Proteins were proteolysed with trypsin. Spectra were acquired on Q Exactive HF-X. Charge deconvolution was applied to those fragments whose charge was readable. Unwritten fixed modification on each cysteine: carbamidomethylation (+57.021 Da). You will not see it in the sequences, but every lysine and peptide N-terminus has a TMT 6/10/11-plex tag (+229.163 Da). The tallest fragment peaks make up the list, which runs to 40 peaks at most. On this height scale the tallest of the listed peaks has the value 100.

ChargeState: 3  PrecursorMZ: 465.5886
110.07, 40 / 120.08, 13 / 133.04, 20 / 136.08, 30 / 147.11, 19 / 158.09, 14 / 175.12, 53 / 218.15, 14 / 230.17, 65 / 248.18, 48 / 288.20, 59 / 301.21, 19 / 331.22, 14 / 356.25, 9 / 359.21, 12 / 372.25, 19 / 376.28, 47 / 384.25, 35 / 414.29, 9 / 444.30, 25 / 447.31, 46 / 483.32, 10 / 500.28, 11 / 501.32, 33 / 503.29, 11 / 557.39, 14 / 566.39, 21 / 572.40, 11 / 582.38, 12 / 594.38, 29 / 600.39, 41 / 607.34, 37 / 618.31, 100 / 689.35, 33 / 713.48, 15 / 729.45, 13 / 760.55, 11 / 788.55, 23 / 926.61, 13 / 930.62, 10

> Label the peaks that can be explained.
376.28  y1
447.31  y2
607.34  y3
301.21  b1
372.25  b2
503.29  b3
618.31  b4
689.35  b5
133.04  immonium C(cam)
230.17  intact tag

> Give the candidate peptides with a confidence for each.
AAMDAVCAK [0.99]

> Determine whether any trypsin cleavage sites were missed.
No missed sites.